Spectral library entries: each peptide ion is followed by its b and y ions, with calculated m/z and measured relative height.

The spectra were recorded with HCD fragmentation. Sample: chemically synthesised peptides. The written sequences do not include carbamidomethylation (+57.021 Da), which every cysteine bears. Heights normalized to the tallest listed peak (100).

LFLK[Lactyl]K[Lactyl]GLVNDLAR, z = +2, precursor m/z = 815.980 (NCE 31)
Mz:857.484; intensity:100; ann:y8+
Mz:1057.600; intensity:83; ann:y9+
Mz:261.160; intensity:50; ann:b2+
Mz:1257.716; intensity:28; ann:y10+
Mz:629.362; intensity:22; ann:y10++
Mz:1370.800; intensity:19; ann:y11+
Mz:374.244; intensity:17; ann:b3+
Mz:687.378; intensity:16; ann:y6+
Mz:246.156; intensity:16; ann:y2+
Mz:359.240; intensity:16; ann:y3+
Mz:175.119; intensity:14; ann:y1+
Mz:685.904; intensity:12; ann:y11++
Mz:588.310; intensity:11; ann:y5+
Mz:574.360; intensity:10; ann:b4+
Mz:474.267; intensity:8; ann:y4+
Mz:800.462; intensity:2; ann:y7+
Mz:529.304; intensity:1; ann:y9++
Mz:944.582; intensity:1; ann:b7+
Mz:522.329; intensity:1; ann:b8++
Mz:1043.650; intensity:1; ann:b8+

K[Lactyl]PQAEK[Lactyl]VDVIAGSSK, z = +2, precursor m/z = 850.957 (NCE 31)
Mz:750.899; intensity:100; ann:y14++
Mz:449.235; intensity:83; ann:y5+
Mz:298.176; intensity:73; ann:b2+
Mz:1275.679; intensity:49; ann:y12+
Mz:426.235; intensity:49; ann:b3+
Mz:776.415; intensity:44; ann:y8+
Mz:378.198; intensity:41; ann:y4+
Mz:875.483; intensity:40; ann:y9+
Mz:626.314; intensity:39; ann:b5+
Mz:234.145; intensity:38; ann:y2+
Mz:562.320; intensity:34; ann:y6+
Mz:1204.642; intensity:33; ann:y11+
Mz:497.272; intensity:31; ann:b4+
Mz:661.388; intensity:29; ann:y7+
Mz:1075.599; intensity:28; ann:y10+
Mz:826.430; intensity:24; ann:b6+
Mz:321.177; intensity:19; ann:y3+
Mz:147.113; intensity:15; ann:y1+
Mz:925.499; intensity:13; ann:b7+
Mz:1139.594; intensity:13; ann:b9+
Mz:1040.526; intensity:12; ann:b8+
Mz:1500.790; intensity:12; ann:y14+
Mz:1403.738; intensity:10; ann:y13+
Mz:570.301; intensity:8; ann:b9++
Mz:734.388; intensity:7; ann:b13++
Mz:702.372; intensity:5; ann:y13++
Mz:520.767; intensity:2; ann:b8++
Mz:331.198; intensity:2; ann:y7++
Mz:1323.715; intensity:1; ann:b11+
Mz:1380.737; intensity:1; ann:b12+
Mz:1252.678; intensity:1; ann:b10+
Mz:638.343; intensity:1; ann:y12++

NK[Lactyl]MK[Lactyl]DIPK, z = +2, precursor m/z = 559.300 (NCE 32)
Mz:244.166; intensity:100; ann:y2+
Mz:803.433; intensity:81; ann:y6+
Mz:315.166; intensity:62; ann:b2+
Mz:147.113; intensity:60; ann:y1+
Mz:874.434; intensity:42; ann:b6+
Mz:672.393; intensity:30; ann:y5+
Mz:446.207; intensity:18; ann:b3+
Mz:502.278; intensity:16; ann:y7++
Mz:357.250; intensity:14; ann:y3+
Mz:472.277; intensity:12; ann:y4+
Mz:761.350; intensity:10; ann:b5+
Mz:1003.549; intensity:7; ann:y7+
Mz:646.323; intensity:2; ann:b4+
Mz:402.220; intensity:2; ann:y6++
Mz:971.487; intensity:1; ann:b7+

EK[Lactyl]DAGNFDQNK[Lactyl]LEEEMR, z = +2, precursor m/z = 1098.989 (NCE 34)
Mz:175.119; intensity:100; ann:y1+
Mz:1363.616; intensity:95; ann:y10+
Mz:564.245; intensity:90; ann:y4+
Mz:806.371; intensity:89; ann:y6+
Mz:693.287; intensity:84; ann:y5+
Mz:1248.589; intensity:83; ann:y9+
Mz:306.159; intensity:83; ann:y2+
Mz:1510.684; intensity:54; ann:y11+
Mz:435.202; intensity:46; ann:y3+
Mz:1006.487; intensity:40; ann:y7+
Mz:1681.749; intensity:40; ann:y13+
Mz:1120.530; intensity:37; ann:y8+
Mz:445.193; intensity:31; ann:b3+